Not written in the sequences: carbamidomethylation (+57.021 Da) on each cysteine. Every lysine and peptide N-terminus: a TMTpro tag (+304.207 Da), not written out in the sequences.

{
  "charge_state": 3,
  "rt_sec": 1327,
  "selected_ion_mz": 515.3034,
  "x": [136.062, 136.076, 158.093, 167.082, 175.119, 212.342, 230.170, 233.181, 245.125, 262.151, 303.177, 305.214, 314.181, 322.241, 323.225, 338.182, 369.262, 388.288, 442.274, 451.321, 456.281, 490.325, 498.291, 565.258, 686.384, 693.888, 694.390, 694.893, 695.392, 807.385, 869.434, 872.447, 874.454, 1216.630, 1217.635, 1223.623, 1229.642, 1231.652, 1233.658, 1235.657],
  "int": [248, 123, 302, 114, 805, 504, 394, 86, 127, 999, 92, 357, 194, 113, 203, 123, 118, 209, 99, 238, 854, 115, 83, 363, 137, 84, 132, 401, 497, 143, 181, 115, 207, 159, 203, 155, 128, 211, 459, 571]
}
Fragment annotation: y1 = 175.119, y2 = 262.151, y5 = 565.258, y7 = 807.385, b1++ = 369.262, b3++ = 490.325, y1-NH3 = 158.093, y2-NH3 = 245.125, intact tag = 305.214
Call: KLESSESR 99%
Modified residues: only the fixed ones; Precursor mass error: +1.4 ppm; Explained intensity: 31%; Protein match: Prelamin-A/C (Lmna, P48678); Measured neutral mass: 1542.888 Da

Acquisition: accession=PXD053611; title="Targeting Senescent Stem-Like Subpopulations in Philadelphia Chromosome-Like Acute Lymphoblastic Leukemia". The sample was prepared from Mus musculus. The study looks for mechanisms of therapeutic escape in CRLF2-rearranged Ph-like acute lymphoblastic leukemia patient-derived xenografts treated in vivo with the JAK inhibitor ruxolitinib. Leukemia cells harvested at five treatment timepoints from two xenograft models were combined in one TMT16 phosphoproteomics pool. The pool was fractionated, and each run is one fraction. Sample conditions: run type: fraction series; material: leukemia cells from xenograft; health: CRLF2-rearranged Ph-like B-cell acute lymphoblastic leukemia; treatment: ruxolitinib in vivo; extract: TiO2 phosphopeptide enrichment; mixed channels: ruxolitinib 0, 3, 7, 28, 56 days in two xenograft models; fraction: 10. Protein digestion was performed with trypsin. Instrument and fragmentation method: Q Exactive HF, HCD.